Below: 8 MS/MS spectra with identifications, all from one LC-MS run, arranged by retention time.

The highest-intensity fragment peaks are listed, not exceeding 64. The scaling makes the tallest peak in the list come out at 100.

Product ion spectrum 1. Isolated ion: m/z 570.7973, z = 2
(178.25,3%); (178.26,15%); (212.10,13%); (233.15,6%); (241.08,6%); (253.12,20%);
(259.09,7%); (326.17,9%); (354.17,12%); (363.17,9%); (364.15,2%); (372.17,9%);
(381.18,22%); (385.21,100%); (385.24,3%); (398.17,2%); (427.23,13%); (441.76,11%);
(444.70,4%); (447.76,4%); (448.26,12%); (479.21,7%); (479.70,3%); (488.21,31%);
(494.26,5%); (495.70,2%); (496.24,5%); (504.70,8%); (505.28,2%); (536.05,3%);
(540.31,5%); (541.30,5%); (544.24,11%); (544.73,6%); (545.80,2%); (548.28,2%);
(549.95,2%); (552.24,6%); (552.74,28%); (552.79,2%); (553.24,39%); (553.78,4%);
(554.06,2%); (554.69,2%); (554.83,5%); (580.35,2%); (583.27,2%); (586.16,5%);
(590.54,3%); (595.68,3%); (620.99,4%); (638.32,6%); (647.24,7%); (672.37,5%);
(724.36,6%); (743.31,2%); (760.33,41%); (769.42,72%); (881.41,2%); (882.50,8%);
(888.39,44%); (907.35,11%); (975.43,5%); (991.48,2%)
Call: EEIPNPSNKL - almost certain
Modified residues: none | Bond coverage: 4 of 9 | Organism: Homo sapiens | Residues whose order the peaks leave open: P6-L10
Assignments:
(178.25,3%) (n/a); (178.26,15%) (n/a); (212.10,13%) (n/a); (233.15,6%) (n/a); (241.08,6%) (b2-H2O); (253.12,20%) (n/a);
(259.09,7%) (b2); (326.17,9%) (n/a); (354.17,12%) (b3-H2O); (363.17,9%) (n/a); (364.15,2%) (n/a); (372.17,9%) (b3);
(381.18,22%) (n/a); (385.21,100%) (y7^2); (385.24,3%) (n/a); (398.17,2%) (n/a); (427.23,13%) (internal PSNK); (441.76,11%) (y8^2);
(444.70,4%) (n/a); (447.76,4%) (n/a); (448.26,12%) (n/a); (479.21,7%) (n/a); (479.70,3%) (n/a); (488.21,31%) (n/a);
(494.26,5%) (n/a); (495.70,2%) (n/a); (496.24,5%) (b9-H2O^2); (504.70,8%) (n/a); (505.28,2%) (n/a); (536.05,3%) (n/a);
(540.31,5%) (y5-H2O); (541.30,5%) (y5-NH3); (544.24,11%) (n/a); (544.73,6%) (n/a); (545.80,2%) (n/a); (548.28,2%) (n/a);
(549.95,2%) (n/a); (552.24,6%) (n/a); (552.74,28%) (n/a); (552.79,2%) (n/a); (553.24,39%) (n/a); (553.78,4%) (n/a);
(554.06,2%) (n/a); (554.69,2%) (n/a); (554.83,5%) (n/a); (580.35,2%) (n/a); (583.27,2%) (b5); (586.16,5%) (n/a);
(590.54,3%) (n/a); (595.68,3%) (n/a); (620.99,4%) (n/a); (638.32,6%) (internal PNPSNK); (647.24,7%) (n/a); (672.37,5%) (y6);
(724.36,6%) (n/a); (743.31,2%) (n/a); (760.33,41%) (n/a); (769.42,72%) (y7); (881.41,2%) (n/a); (882.50,8%) (y8);
(888.39,44%) (n/a); (907.35,11%) (n/a); (975.43,5%) (n/a); (991.48,2%) (b9-H2O)
Probably mixed in: QENM[Oxidation]QIQSF, charge 2, m/z 570.75; its peaks: y2 253.12, y3 381.18, y4 494.26, b5 647.24, b6 760.33, b7 888.39

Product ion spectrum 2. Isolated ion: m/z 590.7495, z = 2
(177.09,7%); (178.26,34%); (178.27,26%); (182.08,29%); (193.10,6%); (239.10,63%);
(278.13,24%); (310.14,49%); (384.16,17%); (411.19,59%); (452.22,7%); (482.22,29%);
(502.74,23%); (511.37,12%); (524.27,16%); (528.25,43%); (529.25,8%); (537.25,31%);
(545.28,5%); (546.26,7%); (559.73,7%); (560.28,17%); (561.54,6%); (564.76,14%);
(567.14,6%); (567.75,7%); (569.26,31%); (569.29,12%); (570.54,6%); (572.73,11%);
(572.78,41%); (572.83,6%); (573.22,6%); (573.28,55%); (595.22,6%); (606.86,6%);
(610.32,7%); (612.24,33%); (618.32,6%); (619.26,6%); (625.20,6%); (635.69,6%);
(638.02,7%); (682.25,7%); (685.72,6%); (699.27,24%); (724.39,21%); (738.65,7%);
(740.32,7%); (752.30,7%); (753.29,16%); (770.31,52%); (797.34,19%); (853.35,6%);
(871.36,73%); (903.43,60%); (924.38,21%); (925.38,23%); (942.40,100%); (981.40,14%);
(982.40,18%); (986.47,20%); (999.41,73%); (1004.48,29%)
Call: YGYGGNSATAGY - almost certain
Modified residues: none | Bond coverage: 8 of 11 | Organism: Homo sapiens | Residues whose order the peaks leave open: Y1-Y3, G5-N6
Assignments:
(177.09,7%) (n/a); (178.26,34%) (n/a); (178.27,26%) (n/a); (182.08,29%) (y1); (193.10,6%) (a2); (239.10,63%) (y2);
(278.13,24%) (n/a); (310.14,49%) (y3); (384.16,17%) (b3); (411.19,59%) (y4); (452.22,7%) (n/a); (482.22,29%) (y5);
(502.74,23%) (n/a); (511.37,12%) (n/a); (524.27,16%) (n/a); (528.25,43%) (n/a); (529.25,8%) (n/a); (537.25,31%) (n/a);
(545.28,5%) (n/a); (546.26,7%) (n/a); (559.73,7%) (n/a); (560.28,17%) (n/a); (561.54,6%) (n/a); (564.76,14%) (n/a);
(567.14,6%) (n/a); (567.75,7%) (n/a); (569.26,31%) (y6); (569.29,12%) (n/a); (570.54,6%) (n/a); (572.73,11%) (n/a);
(572.78,41%) (n/a); (572.83,6%) (n/a); (573.22,6%) (n/a); (573.28,55%) (n/a); (595.22,6%) (b6-NH3); (606.86,6%) (n/a);
(610.32,7%) (n/a); (612.24,33%) (b6); (618.32,6%) (n/a); (619.26,6%) (n/a); (625.20,6%) (n/a); (635.69,6%) (n/a);
(638.02,7%) (n/a); (682.25,7%) (b7-NH3); (685.72,6%) (n/a); (699.27,24%) (b7); (724.39,21%) (n/a); (738.65,7%) (n/a);
(740.32,7%) (y8); (752.30,7%) (b8-H2O); (753.29,16%) (n/a); (770.31,52%) (b8); (797.34,19%) (y9); (853.35,6%) (b9-H2O);
(871.36,73%) (b9); (903.43,60%) (n/a); (924.38,21%) (b10-H2O); (925.38,23%) (b10-H2O M+1); (942.40,100%) (b10); (981.40,14%) (b11-H2O);
(982.40,18%) (n/a); (986.47,20%) (n/a); (999.41,73%) (b11); (1004.48,29%) (n/a)

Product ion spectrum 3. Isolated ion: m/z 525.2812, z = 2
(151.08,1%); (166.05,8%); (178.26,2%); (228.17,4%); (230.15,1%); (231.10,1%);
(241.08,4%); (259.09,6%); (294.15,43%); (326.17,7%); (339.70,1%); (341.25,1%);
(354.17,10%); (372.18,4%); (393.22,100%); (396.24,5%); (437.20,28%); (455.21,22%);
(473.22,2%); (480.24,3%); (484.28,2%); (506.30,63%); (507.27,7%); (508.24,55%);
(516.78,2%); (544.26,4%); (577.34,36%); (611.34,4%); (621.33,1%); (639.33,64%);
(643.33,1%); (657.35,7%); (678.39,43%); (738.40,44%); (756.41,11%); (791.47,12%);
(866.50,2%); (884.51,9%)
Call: EEITAIVKM[Oxidation] - almost certain
Modified residues: oxidation on M9 | Bond coverage: 7 of 8 | Organism: Homo sapiens | Residues whose order the peaks leave open: none
Assignments:
(151.08,1%) (n/a); (166.05,8%) (y1); (178.26,2%) (n/a); (228.17,4%) (internal VK); (230.15,1%) (y2-CH4SO); (231.10,1%) (a2);
(241.08,4%) (b2-H2O); (259.09,6%) (b2); (294.15,43%) (y2); (326.17,7%) (n/a); (339.70,1%) (y6^2); (341.25,1%) (internal IVK);
(354.17,10%) (b3-H2O); (372.18,4%) (b3); (393.22,100%) (y3); (396.24,5%) (y7^2); (437.20,28%) (n/a); (455.21,22%) (b4-H2O);
(473.22,2%) (b4); (480.24,3%) (n/a); (484.28,2%) (n/a); (506.30,63%) (y4); (507.27,7%) (n/a); (508.24,55%) (n/a);
(516.78,2%) (n/a); (544.26,4%) (b5); (577.34,36%) (y5); (611.34,4%) (n/a); (621.33,1%) (n/a); (639.33,64%) (b6-H2O);
(643.33,1%) (n/a); (657.35,7%) (b6); (678.39,43%) (y6); (738.40,44%) (b7-H2O); (756.41,11%) (b7); (791.47,12%) (y7);
(866.50,2%) (b8-H2O); (884.51,9%) (b8)

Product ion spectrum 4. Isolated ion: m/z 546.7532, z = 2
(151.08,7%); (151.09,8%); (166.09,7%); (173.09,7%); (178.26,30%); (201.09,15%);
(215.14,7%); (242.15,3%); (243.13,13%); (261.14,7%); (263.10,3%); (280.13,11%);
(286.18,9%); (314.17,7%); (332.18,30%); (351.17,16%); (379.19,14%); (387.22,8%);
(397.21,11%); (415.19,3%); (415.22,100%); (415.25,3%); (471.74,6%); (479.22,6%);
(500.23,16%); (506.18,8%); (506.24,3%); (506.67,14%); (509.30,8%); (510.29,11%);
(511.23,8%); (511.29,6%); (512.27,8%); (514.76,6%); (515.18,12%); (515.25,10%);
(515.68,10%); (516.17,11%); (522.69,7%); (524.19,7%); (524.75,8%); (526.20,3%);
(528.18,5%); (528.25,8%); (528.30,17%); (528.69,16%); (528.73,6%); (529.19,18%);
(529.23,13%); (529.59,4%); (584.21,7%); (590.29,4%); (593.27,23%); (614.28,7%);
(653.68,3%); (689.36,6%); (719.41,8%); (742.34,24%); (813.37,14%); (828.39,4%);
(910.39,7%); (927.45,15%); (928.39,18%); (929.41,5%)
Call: EELQNQANF - almost certain
Modified residues: none | Bond coverage: 5 of 8 | Organism: Homo sapiens | Residues whose order the peaks leave open: E1-Q4
Assignments:
(151.08,7%) (n/a); (151.09,8%) (n/a); (166.09,7%) (y1); (173.09,7%) (n/a); (178.26,30%) (n/a); (201.09,15%) (n/a);
(215.14,7%) (n/a); (242.15,3%) (n/a); (243.13,13%) (n/a); (261.14,7%) (n/a); (263.10,3%) (y2-NH3); (280.13,11%) (y2);
(286.18,9%) (n/a); (314.17,7%) (n/a); (332.18,30%) (n/a); (351.17,16%) (y3); (379.19,14%) (n/a); (387.22,8%) (n/a);
(397.21,11%) (n/a); (415.19,3%) (n/a); (415.22,100%) (n/a); (415.25,3%) (n/a); (471.74,6%) (n/a); (479.22,6%) (y4);
(500.23,16%) (b4); (506.18,8%) (n/a); (506.24,3%) (n/a); (506.67,14%) (n/a); (509.30,8%) (n/a); (510.29,11%) (n/a);
(511.23,8%) (n/a); (511.29,6%) (n/a); (512.27,8%) (n/a); (514.76,6%) (n/a); (515.18,12%) (n/a); (515.25,10%) (n/a);
(515.68,10%) (n/a); (516.17,11%) (n/a); (522.69,7%) (n/a); (524.19,7%) (n/a); (524.75,8%) (n/a); (526.20,3%) (n/a);
(528.18,5%) (n/a); (528.25,8%) (n/a); (528.30,17%) (n/a); (528.69,16%) (n/a); (528.73,6%) (n/a); (529.19,18%) (n/a);
(529.23,13%) (n/a); (529.59,4%) (n/a); (584.21,7%) (n/a); (590.29,4%) (n/a); (593.27,23%) (y5); (614.28,7%) (b5);
(653.68,3%) (n/a); (689.36,6%) (n/a); (719.41,8%) (n/a); (742.34,24%) (b6); (813.37,14%) (b7); (828.39,4%) (n/a);
(910.39,7%) (b8-NH3); (927.45,15%) (n/a); (928.39,18%) (n/a); (929.41,5%) (n/a)

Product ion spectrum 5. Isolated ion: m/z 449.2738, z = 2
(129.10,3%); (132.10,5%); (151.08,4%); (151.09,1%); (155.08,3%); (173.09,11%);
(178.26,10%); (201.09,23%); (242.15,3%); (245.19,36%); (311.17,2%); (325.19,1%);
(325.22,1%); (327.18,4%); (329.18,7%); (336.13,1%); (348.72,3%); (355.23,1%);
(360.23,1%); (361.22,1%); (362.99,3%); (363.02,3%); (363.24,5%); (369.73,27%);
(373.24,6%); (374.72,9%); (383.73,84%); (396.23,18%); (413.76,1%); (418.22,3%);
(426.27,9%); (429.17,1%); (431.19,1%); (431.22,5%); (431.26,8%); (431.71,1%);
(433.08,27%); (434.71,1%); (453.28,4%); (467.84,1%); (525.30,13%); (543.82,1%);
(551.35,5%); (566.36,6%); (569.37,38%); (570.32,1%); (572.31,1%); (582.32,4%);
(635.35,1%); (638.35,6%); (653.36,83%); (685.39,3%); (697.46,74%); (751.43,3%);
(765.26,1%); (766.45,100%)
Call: AEKPVGALL - almost certain
Modified residues: none | Bond coverage: 7 of 8 | Organism: Homo sapiens | Residues whose order the peaks leave open: P4-V5
Assignments:
(129.10,3%) (n/a); (132.10,5%) (y1); (151.08,4%) (n/a); (151.09,1%) (n/a); (155.08,3%) (n/a); (173.09,11%) (a2);
(178.26,10%) (n/a); (201.09,23%) (b2); (242.15,3%) (internal GAL); (245.19,36%) (y2); (311.17,2%) (b3-H2O); (325.19,1%) (internal PVGA);
(325.22,1%) (internal KPV); (327.18,4%) (b7^2); (329.18,7%) (b3); (336.13,1%) (n/a); (348.72,3%) (n/a); (355.23,1%) (y4-H2O);
(360.23,1%) (n/a); (361.22,1%) (n/a); (362.99,3%) (n/a); (363.02,3%) (n/a); (363.24,5%) (n/a); (369.73,27%) (n/a);
(373.24,6%) (y4); (374.72,9%) (b8-H2O^2); (383.73,84%) (b8^2); (396.23,18%) (n/a); (413.76,1%) (y8^2); (418.22,3%) (n/a);
(426.27,9%) (n/a); (429.17,1%) (n/a); (431.19,1%) (n/a); (431.22,5%) (n/a); (431.26,8%) (n/a); (431.71,1%) (n/a);
(433.08,27%) (n/a); (434.71,1%) (n/a); (453.28,4%) (n/a); (467.84,1%) (n/a); (525.30,13%) (b5); (543.82,1%) (n/a);
(551.35,5%) (n/a); (566.36,6%) (n/a); (569.37,38%) (y6); (570.32,1%) (n/a); (572.31,1%) (n/a); (582.32,4%) (b6);
(635.35,1%) (b7-H2O); (638.35,6%) (n/a); (653.36,83%) (b7); (685.39,3%) (n/a); (697.46,74%) (y7); (751.43,3%) (n/a);
(765.26,1%) (n/a); (766.45,100%) (b8)

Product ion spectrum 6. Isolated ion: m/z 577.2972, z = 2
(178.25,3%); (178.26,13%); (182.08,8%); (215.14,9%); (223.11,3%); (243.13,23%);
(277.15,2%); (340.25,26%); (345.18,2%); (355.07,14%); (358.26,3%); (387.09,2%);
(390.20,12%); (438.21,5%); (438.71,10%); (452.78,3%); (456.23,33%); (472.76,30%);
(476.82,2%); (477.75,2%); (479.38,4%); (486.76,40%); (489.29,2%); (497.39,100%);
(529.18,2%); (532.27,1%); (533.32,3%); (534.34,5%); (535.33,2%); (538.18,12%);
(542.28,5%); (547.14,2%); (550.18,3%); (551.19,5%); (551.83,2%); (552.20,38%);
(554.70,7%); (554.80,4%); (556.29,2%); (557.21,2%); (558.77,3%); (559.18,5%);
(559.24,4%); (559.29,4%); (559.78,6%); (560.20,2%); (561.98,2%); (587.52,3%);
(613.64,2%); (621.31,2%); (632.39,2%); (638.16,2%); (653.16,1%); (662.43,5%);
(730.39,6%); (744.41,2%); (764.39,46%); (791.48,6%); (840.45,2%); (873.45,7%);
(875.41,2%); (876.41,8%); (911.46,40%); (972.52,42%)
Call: LEFPTREVY - almost certain
Modified residues: none | Bond coverage: 5 of 8 | Organism: Homo sapiens | Residues whose order the peaks leave open: L1-E2, P4-R6
Assignments:
(178.25,3%) (n/a); (178.26,13%) (n/a); (182.08,8%) (y1); (215.14,9%) (a2); (223.11,3%) (n/a); (243.13,23%) (b2);
(277.15,2%) (n/a); (340.25,26%) (n/a); (345.18,2%) (n/a); (355.07,14%) (n/a); (358.26,3%) (n/a); (387.09,2%) (n/a);
(390.20,12%) (b3); (438.21,5%) (n/a); (438.71,10%) (n/a); (452.78,3%) (n/a); (456.23,33%) (y7^2); (472.76,30%) (n/a);
(476.82,2%) (n/a); (477.75,2%) (b8-H2O^2); (479.38,4%) (n/a); (486.76,40%) (b8^2); (489.29,2%) (n/a); (497.39,100%) (n/a);
(529.18,2%) (n/a); (532.27,1%) (n/a); (533.32,3%) (n/a); (534.34,5%) (n/a); (535.33,2%) (n/a); (538.18,12%) (n/a);
(542.28,5%) (n/a); (547.14,2%) (n/a); (550.18,3%) (n/a); (551.19,5%) (n/a); (551.83,2%) (n/a); (552.20,38%) (n/a);
(554.70,7%) (n/a); (554.80,4%) (n/a); (556.29,2%) (n/a); (557.21,2%) (n/a); (558.77,3%) (n/a); (559.18,5%) (n/a);
(559.24,4%) (n/a); (559.29,4%) (n/a); (559.78,6%) (n/a); (560.20,2%) (n/a); (561.98,2%) (n/a); (587.52,3%) (n/a);
(613.64,2%) (n/a); (621.31,2%) (n/a); (632.39,2%) (n/a); (638.16,2%) (n/a); (653.16,1%) (n/a); (662.43,5%) (n/a);
(730.39,6%) (n/a); (744.41,2%) (b6); (764.39,46%) (y6); (791.48,6%) (n/a); (840.45,2%) (n/a); (873.45,7%) (b7);
(875.41,2%) (n/a); (876.41,8%) (n/a); (911.46,40%) (y7); (972.52,42%) (b8)

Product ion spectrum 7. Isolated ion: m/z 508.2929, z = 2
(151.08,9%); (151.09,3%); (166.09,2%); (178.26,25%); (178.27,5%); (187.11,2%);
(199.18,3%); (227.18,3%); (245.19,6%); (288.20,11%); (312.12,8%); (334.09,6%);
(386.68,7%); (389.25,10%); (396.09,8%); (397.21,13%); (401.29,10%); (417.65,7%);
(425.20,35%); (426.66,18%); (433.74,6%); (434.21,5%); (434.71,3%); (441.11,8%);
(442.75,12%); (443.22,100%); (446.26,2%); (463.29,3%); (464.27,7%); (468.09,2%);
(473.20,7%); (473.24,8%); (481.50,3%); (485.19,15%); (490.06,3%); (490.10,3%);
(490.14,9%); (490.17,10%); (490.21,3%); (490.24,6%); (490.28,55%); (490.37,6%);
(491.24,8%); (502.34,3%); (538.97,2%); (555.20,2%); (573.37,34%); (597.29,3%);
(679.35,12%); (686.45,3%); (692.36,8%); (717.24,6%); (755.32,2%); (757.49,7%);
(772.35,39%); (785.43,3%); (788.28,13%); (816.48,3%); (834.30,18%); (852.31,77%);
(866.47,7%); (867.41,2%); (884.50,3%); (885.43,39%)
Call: EEALATIRL - almost certain
Modified residues: none | Bond coverage: 7 of 8 | Organism: Homo sapiens | Residues whose order the peaks leave open: none
Assignments:
(151.08,9%) (n/a); (151.09,3%) (n/a); (166.09,2%) (n/a); (178.26,25%) (n/a); (178.27,5%) (n/a); (187.11,2%) (n/a);
(199.18,3%) (n/a); (227.18,3%) (n/a); (245.19,6%) (n/a); (288.20,11%) (y2); (312.12,8%) (b3-H2O); (334.09,6%) (n/a);
(386.68,7%) (n/a); (389.25,10%) (n/a); (396.09,8%) (n/a); (397.21,13%) (n/a); (401.29,10%) (y3); (417.65,7%) (n/a);
(425.20,35%) (b4-H2O); (426.66,18%) (n/a); (433.74,6%) (b8-H2O^2); (434.21,5%) (n/a); (434.71,3%) (n/a); (441.11,8%) (n/a);
(442.75,12%) (b8^2); (443.22,100%) (b4); (446.26,2%) (n/a); (463.29,3%) (n/a); (464.27,7%) (n/a); (468.09,2%) (n/a);
(473.20,7%) (n/a); (473.24,8%) (n/a); (481.50,3%) (n/a); (485.19,15%) (n/a); (490.06,3%) (n/a); (490.10,3%) (n/a);
(490.14,9%) (n/a); (490.17,10%) (n/a); (490.21,3%) (n/a); (490.24,6%) (n/a); (490.28,55%) (n/a); (490.37,6%) (n/a);
(491.24,8%) (n/a); (502.34,3%) (y4); (538.97,2%) (n/a); (555.20,2%) (n/a); (573.37,34%) (y5); (597.29,3%) (b6-H2O);
(679.35,12%) (n/a); (686.45,3%) (y6); (692.36,8%) (n/a); (717.24,6%) (n/a); (755.32,2%) (n/a); (757.49,7%) (y7);
(772.35,39%) (n/a); (785.43,3%) (n/a); (788.28,13%) (n/a); (816.48,3%) (n/a); (834.30,18%) (n/a); (852.31,77%) (n/a);
(866.47,7%) (b8-H2O); (867.41,2%) (n/a); (884.50,3%) (n/a); (885.43,39%) (n/a)

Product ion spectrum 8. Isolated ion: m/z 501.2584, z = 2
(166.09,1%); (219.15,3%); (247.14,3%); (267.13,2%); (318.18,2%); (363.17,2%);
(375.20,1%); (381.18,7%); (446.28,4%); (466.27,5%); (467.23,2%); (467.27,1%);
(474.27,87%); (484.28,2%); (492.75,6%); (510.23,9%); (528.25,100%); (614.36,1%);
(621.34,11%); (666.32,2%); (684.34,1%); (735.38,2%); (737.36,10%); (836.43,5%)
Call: VFAGVFNTF - almost certain
Modified residues: none | Bond coverage: 7 of 8 | Organism: Homo sapiens | Residues whose order the peaks leave open: V1-F2
Assignments:
(166.09,1%) (y1); (219.15,3%) (a2); (247.14,3%) (b2); (267.13,2%) (y2); (318.18,2%) (b3); (363.17,2%) (y3-H2O);
(375.20,1%) (b4); (381.18,7%) (y3); (446.28,4%) (a5); (466.27,5%) (n/a); (467.23,2%) (n/a); (467.27,1%) (n/a);
(474.27,87%) (b5); (484.28,2%) (n/a); (492.75,6%) (n/a); (510.23,9%) (y4-H2O); (528.25,100%) (y4); (614.36,1%) (n/a);
(621.34,11%) (b6); (666.32,2%) (y6-H2O); (684.34,1%) (y6); (735.38,2%) (b7); (737.36,10%) (y7-H2O); (836.43,5%) (b8)

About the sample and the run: Organism of origin: Homo sapiens. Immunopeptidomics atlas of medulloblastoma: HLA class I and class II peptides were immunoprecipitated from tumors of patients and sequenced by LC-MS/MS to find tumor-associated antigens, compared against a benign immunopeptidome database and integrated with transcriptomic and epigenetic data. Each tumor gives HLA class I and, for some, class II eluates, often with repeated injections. The peptides were analyzed without enzymatic digestion. Spectra from Orbitrap Fusion Lumos, fragmentation method CID.